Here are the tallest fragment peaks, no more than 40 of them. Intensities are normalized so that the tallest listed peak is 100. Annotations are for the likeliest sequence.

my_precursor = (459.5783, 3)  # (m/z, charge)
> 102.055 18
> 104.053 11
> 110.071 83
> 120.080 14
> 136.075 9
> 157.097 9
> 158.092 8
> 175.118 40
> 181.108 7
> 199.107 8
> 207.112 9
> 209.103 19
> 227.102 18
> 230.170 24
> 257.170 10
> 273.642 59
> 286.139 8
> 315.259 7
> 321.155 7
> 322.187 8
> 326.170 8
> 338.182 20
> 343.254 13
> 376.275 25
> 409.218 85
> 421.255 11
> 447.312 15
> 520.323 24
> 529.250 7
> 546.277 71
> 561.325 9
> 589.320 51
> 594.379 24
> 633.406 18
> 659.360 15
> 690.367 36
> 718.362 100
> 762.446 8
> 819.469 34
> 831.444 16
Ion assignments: {"102.055": "imm. E", "104.053": "imm. M", "110.071": "imm. H", "136.075": "imm. Y", "158.092": "y1-NH3", "175.118": "y1", "181.108": "internal HA-CO", "209.103": "internal HA", "230.170": "whole tag", "273.642": "y4++", "315.259": "a1", "321.155": "y2-NH3", "322.187": "internal IHA", "338.182": "y2", "343.254": "b1", "409.218": "y3", "529.250": "y4-NH3", "546.277": "y4", "561.325": "a3", "589.320": "b3", "659.360": "y5", "690.367": "a4", "718.362": "b4", "831.444": "b5"}
Candidate: [TMT6plex]-LDMEIHAYR
Match probability: 99%
Competing matches: none
PTMs: a TMT 6/10/11-plex tag on the N-terminus | Formula: C58[13C]4H98N15[15N]O17S | Mass error: +0.7 ppm | Backbone bonds with an ion: 7 of 8 | Taxon: Felis catus | Residues whose order the peaks leave open: D2-M3

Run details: Sample origin: Felis catus. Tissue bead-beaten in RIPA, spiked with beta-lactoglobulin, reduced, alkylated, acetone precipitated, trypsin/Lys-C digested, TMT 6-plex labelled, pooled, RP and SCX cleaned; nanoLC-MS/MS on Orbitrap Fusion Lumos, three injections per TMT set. Conditions of this sample: material: kidney cortex. enzyme=trypsin. Spectra from Orbitrap Fusion Lumos.